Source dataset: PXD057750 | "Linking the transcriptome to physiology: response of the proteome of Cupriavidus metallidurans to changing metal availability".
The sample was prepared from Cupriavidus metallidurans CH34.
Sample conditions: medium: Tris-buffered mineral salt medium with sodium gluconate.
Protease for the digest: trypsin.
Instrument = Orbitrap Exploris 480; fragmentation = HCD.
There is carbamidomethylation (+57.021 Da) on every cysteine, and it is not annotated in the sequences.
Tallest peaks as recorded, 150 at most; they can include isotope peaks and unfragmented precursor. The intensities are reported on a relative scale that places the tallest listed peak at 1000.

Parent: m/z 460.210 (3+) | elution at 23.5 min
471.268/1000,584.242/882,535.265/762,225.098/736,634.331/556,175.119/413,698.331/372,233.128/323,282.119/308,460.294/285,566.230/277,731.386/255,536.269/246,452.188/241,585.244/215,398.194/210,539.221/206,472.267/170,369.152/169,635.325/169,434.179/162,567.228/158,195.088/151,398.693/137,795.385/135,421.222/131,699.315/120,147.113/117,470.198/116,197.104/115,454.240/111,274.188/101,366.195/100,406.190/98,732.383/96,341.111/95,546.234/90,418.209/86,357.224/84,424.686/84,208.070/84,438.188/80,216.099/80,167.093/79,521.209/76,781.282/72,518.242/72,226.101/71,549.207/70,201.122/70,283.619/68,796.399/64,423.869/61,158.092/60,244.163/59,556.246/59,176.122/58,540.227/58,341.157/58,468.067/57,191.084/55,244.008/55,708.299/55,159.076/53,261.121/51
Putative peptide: SHGSTNPYNM(ox)VR, 0.99
Modifications: oxidation on M10 | Share of listed intensity explained: 77% | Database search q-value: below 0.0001 | Source protein: Small ribosomal subunit protein uS5 (rpsE, Q1LI54) | Location: 133-144 | Measured neutral mass: 1377.608 Da
Identified fragments:
y1-NH3 158.092
HG-CO internal 167.093
y1 175.119
y1 isotope 176.122
HG internal 195.088
a2 197.104
TN internal 216.099
b2 225.098
b2 isotope 226.101
PY-CO internal 233.128
PY internal 261.121
y2 274.188
b3 282.119
b6-H2O 2+ 283.619
a4 341.157
y3-CH4SO 357.224
y6-CH4SO 2+ 366.195
b4 369.152
y6 2+ 398.194
y6 2+ isotope 398.693
y3 421.222
b5-H2O 452.188
b5 470.198
y4-CH4SO 471.268
y4-CH4SO isotope 472.267
y4-NH3 518.242
y4 535.265
y4 isotope 536.269
a6 556.246
b6-H2O 566.230
b6 584.242
b6 isotope 585.244
y5-CH4SO 634.331
y5 698.331
y6-CH4SO 731.386
y6-CH4SO isotope 732.383
y6 795.385